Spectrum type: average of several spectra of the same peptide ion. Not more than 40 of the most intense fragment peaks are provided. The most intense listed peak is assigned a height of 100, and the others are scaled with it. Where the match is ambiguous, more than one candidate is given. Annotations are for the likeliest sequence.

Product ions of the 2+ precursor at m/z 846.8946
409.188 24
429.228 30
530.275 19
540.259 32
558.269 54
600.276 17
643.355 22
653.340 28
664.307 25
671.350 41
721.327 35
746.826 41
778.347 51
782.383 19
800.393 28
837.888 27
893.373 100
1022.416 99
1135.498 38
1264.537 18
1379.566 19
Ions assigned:
- y3 +MMK, 409.188
- y6 +PSA, 664.307
- y7 +G, 721.327
- y8 +G, 778.347
- y9 +N[+0.9840], 893.373
- y10 +E, 1022.416
- y11 +L, 1135.498
- y12 +E, 1264.537
- y13 +D, 1379.566
- y14(2+) +L, 746.826
- b4, 429.228
- b5 +E, 558.269
- b6 +L, 671.350
- b7 +E, 800.393
- b5-18, 540.259
- b6-18, 653.340
- b7-18, 782.383
- a5, 530.275
- a6, 643.355
Assignment: SILDELEN[+0.9840]GGPSAMMK
Confidence: 0.99
Could also be: nothing close
Modified residues: deamidation on N8; Formula: C70H117N17O27S2; Matched intensity: 94%; Backbone bonds with an ion: 10 of 15; Order taken from the database: S1-I2, P11-A13, M14-K16

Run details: This sample is of Zea mays origin. Fragmentation was carried out by CID.